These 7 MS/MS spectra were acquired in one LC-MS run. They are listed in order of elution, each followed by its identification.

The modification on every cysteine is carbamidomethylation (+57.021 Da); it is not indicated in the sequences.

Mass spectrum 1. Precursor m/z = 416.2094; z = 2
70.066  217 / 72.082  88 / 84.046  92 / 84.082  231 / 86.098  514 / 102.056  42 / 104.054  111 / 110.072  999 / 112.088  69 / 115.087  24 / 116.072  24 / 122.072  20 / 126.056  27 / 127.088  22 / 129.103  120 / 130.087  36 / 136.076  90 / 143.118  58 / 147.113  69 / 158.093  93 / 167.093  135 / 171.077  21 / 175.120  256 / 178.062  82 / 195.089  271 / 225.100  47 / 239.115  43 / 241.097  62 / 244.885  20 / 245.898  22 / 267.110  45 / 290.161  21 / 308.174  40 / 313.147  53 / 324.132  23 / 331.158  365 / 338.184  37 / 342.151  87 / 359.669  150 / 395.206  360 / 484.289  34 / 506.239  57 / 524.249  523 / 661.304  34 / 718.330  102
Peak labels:
y1: 175.120
y2: 338.184
y3: 395.206
y4: 524.249
y5: 661.304
y5++: 331.158
y6: 718.330
y6++: 359.669
b3: 308.174
y1-NH3: 158.093
y4-H2O: 506.239
b3-H2O: 290.161
a2: 143.118
GH-CO internal: 167.093
GH internal: 195.089
HE-CO internal: 239.115
HE internal: 267.110
GHE internal: 324.132
immonium E-H2O: 84.046
immonium L/I: 86.098
immonium E: 102.056
immonium H: 110.072
immonium R-NH3: 112.088
immonium Y: 136.076
Top candidate: LGHEGYR (confidence 99%)
Matched intensity: 76%

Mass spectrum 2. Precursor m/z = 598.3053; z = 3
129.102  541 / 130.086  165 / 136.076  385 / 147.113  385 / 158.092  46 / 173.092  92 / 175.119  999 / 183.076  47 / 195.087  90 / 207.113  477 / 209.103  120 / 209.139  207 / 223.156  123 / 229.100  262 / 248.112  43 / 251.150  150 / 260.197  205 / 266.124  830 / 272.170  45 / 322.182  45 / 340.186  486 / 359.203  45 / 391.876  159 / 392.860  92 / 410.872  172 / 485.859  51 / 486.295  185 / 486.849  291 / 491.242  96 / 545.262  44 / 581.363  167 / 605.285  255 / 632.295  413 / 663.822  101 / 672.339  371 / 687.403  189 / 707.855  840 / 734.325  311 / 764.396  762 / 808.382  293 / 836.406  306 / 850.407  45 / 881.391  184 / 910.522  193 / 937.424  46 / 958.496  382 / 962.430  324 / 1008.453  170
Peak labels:
y1: 175.119
y6: 808.382
y10++: 672.339
y11++: 707.855
y12++: 764.396
b3: 266.124
y1-NH3: 158.092
y10-NH3++: 663.822
b3-H2O: 248.112
immonium Y: 136.076
Top candidate: AGHLAHLERPCVYNR (confidence 90%)
Matched intensity: 38%
Another precursor seems to contribute: DGGSFENGVCR, charge 2, m/z 599.25; its peaks: y4 491.242, y5 605.285, y6 734.325, y7 881.391

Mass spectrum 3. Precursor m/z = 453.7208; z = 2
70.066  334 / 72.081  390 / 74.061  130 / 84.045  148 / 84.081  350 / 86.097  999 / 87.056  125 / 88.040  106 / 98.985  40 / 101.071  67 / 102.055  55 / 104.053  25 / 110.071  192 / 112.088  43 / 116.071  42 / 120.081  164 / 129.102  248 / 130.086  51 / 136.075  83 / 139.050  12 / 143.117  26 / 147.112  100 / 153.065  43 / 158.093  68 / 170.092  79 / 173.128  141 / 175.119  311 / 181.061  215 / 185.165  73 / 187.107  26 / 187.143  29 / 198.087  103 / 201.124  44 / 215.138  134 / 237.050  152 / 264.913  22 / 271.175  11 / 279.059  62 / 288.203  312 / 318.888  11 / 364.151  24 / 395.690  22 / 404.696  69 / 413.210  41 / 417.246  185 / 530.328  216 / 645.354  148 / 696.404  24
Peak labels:
y1: 175.119
y2: 288.203
y3: 417.246
y4: 530.328
y5: 645.354
y1-NH3: 158.093
y2-NH3: 271.175
b2-CH4SO: 198.087
a1: 87.056
immonium E-H2O: 84.045
immonium L/I: 86.097
immonium D: 88.040
immonium E: 102.055
immonium M: 104.053
immonium R-NH3: 112.088
Top candidate: NM[Oxidation]DLEIR (confidence 99%)
Matched intensity: 45%

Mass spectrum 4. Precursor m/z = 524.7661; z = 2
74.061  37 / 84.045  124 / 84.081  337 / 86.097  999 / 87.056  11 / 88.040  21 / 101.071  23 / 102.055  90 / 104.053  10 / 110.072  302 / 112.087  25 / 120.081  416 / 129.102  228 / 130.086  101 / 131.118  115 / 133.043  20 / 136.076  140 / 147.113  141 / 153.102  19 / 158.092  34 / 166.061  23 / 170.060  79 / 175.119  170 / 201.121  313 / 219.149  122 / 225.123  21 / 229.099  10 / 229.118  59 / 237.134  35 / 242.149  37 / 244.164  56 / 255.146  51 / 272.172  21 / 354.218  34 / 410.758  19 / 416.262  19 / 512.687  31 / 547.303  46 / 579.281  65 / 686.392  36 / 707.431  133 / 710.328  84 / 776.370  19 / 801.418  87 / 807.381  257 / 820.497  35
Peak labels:
y1: 175.119
y2: 272.172
y5: 579.281
y6: 710.328
y7: 807.381
b2: 242.149
y1-NH3: 158.092
y2-NH3: 255.146
b2-NH3: 225.123
immonium Q-NH3: 84.045
immonium L/I: 86.097
immonium Q: 101.071
immonium M: 104.053
immonium R-NH3: 112.087
immonium Y: 136.076
Top candidate: IQPMGSYPR (confidence 99%)
Matched intensity: 41%

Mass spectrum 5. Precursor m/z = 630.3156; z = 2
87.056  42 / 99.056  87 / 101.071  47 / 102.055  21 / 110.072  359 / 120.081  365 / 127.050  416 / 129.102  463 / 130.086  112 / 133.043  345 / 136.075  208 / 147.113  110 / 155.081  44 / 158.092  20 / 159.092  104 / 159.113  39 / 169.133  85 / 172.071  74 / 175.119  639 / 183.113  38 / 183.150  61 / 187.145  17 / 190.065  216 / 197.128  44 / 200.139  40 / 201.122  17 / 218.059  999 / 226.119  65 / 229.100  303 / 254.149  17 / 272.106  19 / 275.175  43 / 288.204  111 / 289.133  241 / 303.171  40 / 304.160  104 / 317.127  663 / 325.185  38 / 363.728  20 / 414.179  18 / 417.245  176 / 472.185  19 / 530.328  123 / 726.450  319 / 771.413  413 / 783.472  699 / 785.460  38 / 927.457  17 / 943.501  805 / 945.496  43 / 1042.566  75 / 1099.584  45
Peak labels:
y1: 175.119
y2: 304.160
y3: 417.245
y4: 530.328
y6: 726.450
y6++: 363.728
y7: 783.472
y8: 943.501
y9: 1042.566
y10: 1099.584
b2: 218.059
b3: 317.127
y1-NH3: 158.092
a1: 133.043
a2: 190.065
a3: 289.133
GP internal: 155.081
PV-CO internal: 169.133
PV internal: 197.128
GPV internal: 254.149
VCGP internal: 414.179
immonium E: 102.055
Top candidate: CGVCGPVILER (confidence 99%)
Matched intensity: 60%

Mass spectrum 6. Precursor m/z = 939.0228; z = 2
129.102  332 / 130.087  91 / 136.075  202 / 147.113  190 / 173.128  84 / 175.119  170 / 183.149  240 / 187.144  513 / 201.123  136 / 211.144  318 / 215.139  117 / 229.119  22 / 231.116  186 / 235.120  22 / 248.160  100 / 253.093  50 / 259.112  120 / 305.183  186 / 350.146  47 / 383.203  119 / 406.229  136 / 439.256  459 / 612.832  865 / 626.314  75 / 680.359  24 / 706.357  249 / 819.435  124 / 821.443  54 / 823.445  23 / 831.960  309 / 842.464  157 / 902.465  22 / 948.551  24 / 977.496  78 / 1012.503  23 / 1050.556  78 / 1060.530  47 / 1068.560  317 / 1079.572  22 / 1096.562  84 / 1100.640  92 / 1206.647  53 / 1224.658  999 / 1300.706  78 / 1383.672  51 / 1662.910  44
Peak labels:
y1: 147.113
y2: 248.160
y3: 305.183
y4: 406.229
y8: 842.464
y11: 1224.658
y11++: 612.832
y15: 1662.910
y15++: 831.960
b2: 215.139
y1-H2O: 129.102
y1-NH3: 130.087
y11-H2O: 1206.647
y15-NH3++: 823.445
a2: 187.144
LP-CO internal: 183.149
LD-CO internal: 201.123
LP internal: 211.144
LD internal: 229.119
PRE internal: 383.203
PLLD internal: 439.256
Top candidate: TLPLLDPREPPELTGTK (confidence 90%)
Matched intensity: 70%

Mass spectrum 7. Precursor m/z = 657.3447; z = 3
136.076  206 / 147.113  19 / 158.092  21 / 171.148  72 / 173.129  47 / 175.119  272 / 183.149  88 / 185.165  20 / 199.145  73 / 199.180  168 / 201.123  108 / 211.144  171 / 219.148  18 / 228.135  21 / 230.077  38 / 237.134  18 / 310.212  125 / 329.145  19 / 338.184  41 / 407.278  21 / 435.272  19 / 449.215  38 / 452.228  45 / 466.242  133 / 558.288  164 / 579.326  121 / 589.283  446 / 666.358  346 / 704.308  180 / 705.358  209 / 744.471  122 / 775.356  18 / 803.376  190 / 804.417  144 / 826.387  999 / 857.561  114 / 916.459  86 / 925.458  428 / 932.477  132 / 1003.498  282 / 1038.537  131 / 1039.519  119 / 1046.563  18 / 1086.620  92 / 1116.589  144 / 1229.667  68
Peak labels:
y1: 175.119
y2: 338.184
y3: 466.242
y4: 579.326
y5: 666.358
y6: 826.387
y7: 925.458
y8: 1038.537
b5: 558.288
b6: 705.358
b8: 932.477
y1-NH3: 158.092
y3-NH3: 449.215
SI-CO internal: 173.129
SI internal: 201.123
VQ internal: 228.135
DN internal: 230.077
DNV internal: 329.145
immonium Y: 136.076
Top candidate: TKDNVFVQLVCSIQYR (confidence 99%)
Matched intensity: 55%

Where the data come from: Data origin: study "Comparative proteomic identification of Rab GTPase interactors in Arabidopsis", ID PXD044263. The sample material stems from Arabidopsis thaliana. The study sought candidate interactors of post-Golgi Rab GTPases in Arabidopsis roots. GFP-tagged RAB-A5c, RAB-A2a and RAB-G3f were pulled down with anti-GFP beads from crosslinked microsomes, with untagged wild-type Col-0 plants as control, about three replicates per line. Interactor lists were ranked by comparing the proteomes. The peptides come from proteins digested with trypsin. Instrument: Q Exactive.